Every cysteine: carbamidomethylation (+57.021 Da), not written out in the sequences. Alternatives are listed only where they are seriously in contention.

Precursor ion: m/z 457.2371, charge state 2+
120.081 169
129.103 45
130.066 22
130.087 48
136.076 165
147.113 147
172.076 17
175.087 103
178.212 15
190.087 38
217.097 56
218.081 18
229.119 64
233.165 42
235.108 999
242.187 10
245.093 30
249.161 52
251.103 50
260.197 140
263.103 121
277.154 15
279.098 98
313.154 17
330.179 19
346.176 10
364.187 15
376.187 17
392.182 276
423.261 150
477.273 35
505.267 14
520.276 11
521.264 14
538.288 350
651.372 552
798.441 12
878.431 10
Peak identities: 147.113 = y1; 260.197 = y2; 423.261 = y3; 538.288 = y4; 651.372 = y5; 798.441 = y6; 263.103 = b2; 376.187 = b3; 129.103 = y1-18; 130.087 = y1-17; 242.187 = y2-18; 520.276 = y4-18; 521.264 = y4-17; 245.093 = b2-18; 235.108 = a2; 229.119 = internal ID; 249.161 = internal YI-28; 251.103 = internal DY-28; 277.154 = internal YI; 279.098 = internal DY; 392.182 = internal IDY; 505.267 = internal IDYI; 120.081 = immonium F; 136.076 = immonium Y
Ranking:
#1 DFIDYIK (firm)
Modified residues: none | Chemical formula: C44H64N8O13 | Calculated mass: 912.4593 Da | Precursor error: +0.4 ppm | Matched intensity: 89% | Observed mass: 912.460 Da

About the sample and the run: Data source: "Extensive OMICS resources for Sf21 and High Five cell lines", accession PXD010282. Species listed for the study: Spodoptera frugiperda and Trichoplusia ni. Sample details: strain: High Five; material: cells; extract: tryptic peptides, high pH reversed-phase prefractionated; method: MaxQuant Andromeda peak list, HCD FTMS. Digest: trypsin. Fragments with a clear isotope pattern were recalculated as singly charged ions.